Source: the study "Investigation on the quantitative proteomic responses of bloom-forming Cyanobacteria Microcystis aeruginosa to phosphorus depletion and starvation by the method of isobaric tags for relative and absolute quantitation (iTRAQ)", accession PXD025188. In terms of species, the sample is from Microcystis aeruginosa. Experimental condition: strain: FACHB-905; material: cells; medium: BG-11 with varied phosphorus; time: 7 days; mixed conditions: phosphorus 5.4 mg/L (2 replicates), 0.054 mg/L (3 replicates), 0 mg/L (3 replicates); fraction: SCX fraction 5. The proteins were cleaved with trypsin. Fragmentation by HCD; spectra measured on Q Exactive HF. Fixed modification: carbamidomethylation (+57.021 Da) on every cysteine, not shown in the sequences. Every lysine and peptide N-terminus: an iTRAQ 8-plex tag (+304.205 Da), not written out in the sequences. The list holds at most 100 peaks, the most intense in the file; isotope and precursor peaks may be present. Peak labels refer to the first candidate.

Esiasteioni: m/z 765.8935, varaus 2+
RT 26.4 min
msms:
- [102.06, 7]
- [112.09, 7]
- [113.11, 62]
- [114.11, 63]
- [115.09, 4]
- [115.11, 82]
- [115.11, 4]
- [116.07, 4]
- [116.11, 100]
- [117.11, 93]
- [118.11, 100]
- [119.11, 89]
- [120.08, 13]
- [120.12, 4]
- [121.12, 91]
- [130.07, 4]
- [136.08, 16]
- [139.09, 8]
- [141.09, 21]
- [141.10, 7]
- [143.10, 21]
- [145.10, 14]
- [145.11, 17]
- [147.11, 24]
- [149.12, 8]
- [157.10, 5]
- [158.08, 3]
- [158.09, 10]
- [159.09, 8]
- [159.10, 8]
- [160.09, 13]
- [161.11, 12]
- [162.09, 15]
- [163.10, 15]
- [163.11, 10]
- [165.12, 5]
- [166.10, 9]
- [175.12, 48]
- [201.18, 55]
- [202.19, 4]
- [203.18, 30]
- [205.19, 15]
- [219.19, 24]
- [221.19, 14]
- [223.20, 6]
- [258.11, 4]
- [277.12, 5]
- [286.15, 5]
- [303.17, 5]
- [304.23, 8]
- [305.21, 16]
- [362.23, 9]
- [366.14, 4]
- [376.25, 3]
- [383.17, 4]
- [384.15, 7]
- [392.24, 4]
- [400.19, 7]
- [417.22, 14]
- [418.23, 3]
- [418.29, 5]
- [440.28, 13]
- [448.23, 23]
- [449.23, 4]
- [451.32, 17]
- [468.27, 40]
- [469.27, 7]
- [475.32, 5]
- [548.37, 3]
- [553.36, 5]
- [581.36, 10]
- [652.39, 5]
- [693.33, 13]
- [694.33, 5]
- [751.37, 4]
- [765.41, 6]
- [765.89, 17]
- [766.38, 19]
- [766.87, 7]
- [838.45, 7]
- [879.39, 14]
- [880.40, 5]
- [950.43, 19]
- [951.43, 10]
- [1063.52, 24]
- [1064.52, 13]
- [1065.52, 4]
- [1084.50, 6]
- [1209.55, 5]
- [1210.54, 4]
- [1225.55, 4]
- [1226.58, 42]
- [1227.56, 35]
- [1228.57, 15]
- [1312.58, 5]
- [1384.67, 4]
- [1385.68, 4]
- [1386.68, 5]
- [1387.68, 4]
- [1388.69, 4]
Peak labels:
mz,ion
175.12,y1 +R
303.17,y2 +Q
417.22,y3 +N
693.33,y5 +FE
879.39,y7 +GE
950.43,y8 +A
1063.52,y9 +L
468.27,b1 +Y
581.36,b2 +L
652.39,b3 +A
838.45,b5 +GE
158.09,y1-NH3
286.15,y2-NH3
400.19,y3-NH3
440.28,a1
553.36,a2
765.89,precursor^2
258.11,int(AGE)
102.06,immonium E
112.09,immonium R-NH3
136.08,immonium Y
113.11,tag reporter
114.11,tag reporter
115.11,tag reporter
115.11,tag reporter
116.11,tag reporter
117.11,tag reporter
118.11,tag reporter
119.11,tag reporter
120.12,tag reporter
121.12,tag reporter
469.27,b1 iso1
694.33,y5 iso1
880.40,y7 iso1
951.43,y8 iso1
1064.52,y9 iso1
1065.52,y9 iso2
Call: YLAGEFENQR
Confidence: 0.99
Competing matches: n/a
Modifications: only the fixed ones
Molecular formula: C61[13C]7H103N18[15N]O21
Monoisotopic mass: 1529.7781 Da
Precursor error: -3.7 ppm
Matched intensity: 60%
Protein match: Chromophore lyase CpcT/CpeT 2 (cpcT2, B0JRV5)
Position in protein: 11-20
Protein's organism: Microcystis aeruginosa
Observed mass: 1529.772 Da